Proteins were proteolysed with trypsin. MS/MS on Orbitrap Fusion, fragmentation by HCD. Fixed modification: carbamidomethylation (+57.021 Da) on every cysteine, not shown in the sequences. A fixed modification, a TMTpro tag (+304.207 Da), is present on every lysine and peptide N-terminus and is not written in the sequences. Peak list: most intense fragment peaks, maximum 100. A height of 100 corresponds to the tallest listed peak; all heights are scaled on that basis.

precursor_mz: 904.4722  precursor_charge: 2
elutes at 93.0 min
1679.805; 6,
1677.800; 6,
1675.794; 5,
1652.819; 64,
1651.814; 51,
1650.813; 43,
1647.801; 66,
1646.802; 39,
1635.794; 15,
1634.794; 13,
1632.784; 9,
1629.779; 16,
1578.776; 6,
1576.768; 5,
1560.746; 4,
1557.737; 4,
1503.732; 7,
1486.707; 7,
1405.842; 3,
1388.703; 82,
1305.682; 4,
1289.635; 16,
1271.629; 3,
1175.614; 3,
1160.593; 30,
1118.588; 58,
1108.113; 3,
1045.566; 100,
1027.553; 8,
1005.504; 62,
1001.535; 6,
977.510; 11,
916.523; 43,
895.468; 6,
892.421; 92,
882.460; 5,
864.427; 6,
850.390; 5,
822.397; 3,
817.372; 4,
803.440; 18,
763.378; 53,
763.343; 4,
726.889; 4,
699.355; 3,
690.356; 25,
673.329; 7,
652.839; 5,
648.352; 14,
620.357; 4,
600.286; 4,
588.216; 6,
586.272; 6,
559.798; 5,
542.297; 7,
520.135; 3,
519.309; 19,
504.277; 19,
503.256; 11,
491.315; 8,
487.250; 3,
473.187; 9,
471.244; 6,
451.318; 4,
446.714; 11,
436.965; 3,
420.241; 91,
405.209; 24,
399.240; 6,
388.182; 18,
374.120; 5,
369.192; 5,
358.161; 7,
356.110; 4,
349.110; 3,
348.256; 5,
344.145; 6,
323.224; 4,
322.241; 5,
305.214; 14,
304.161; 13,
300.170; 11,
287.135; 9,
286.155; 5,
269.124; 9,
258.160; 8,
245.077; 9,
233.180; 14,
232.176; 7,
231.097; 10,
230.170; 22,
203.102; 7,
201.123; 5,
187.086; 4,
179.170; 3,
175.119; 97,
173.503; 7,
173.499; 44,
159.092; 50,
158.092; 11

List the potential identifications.
DVEDEILWVTER (confident, 99%)

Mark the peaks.
1045.566 = y8 | 175.119 = y1 | 892.421 = b5 | 420.241 = b1 | 1388.703 = y11 | 1005.504 = b6 | 1118.588 = b7 | 763.378 = b4 | 159.092 = imm. W | 916.523 = y7 | 1160.593 = y9 | 690.356 = y5 | 405.209 = y3 | 504.277 = y4 | 519.309 = b2 | 803.440 = y6 | 388.182 = y3-NH3 | 1289.635 = y10 | 305.214 = intact tag | 648.352 = b3 | 304.161 = y2 | 300.170 = internal LW | 158.092 = y1-NH3 | 977.510 = a6 | 231.097 = internal TE | 245.077 = internal ED | 473.187 = internal VEDE | 287.135 = y2-NH3 | 258.160 = internal WV-CO | 491.315 = a2 | 1027.553 = y8-H2O | 203.102 = internal TE-CO | 673.329 = y5-NH3 | 358.161 = internal DEI | 542.297 = internal EILW | 471.244 = internal DEIL | 344.145 = internal VED | 399.240 = internal LWV | 895.468 = parent-H2O^2+ | 864.427 = a5 | 374.120 = internal EDE | 286.155 = internal WV | 201.123 = internal VT | 356.110 = internal EDE-H2O | 620.357 = a3 | 487.250 = y4-NH3 | 1271.629 = y10-H2O

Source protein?
Spectrin beta chain, non-erythrocytic 2 (Sptbn2, Q9QWN8), residues 1496 to 1507.

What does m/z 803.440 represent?
For m/z 803.440, the assignment is y6: the last 6 residues (LWVTER), charge 1+.

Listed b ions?
b1, b2, b3, b4, b5, b6 and b7.

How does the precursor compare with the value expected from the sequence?
theoretical_mz=904.4735; error=-1.4 ppm.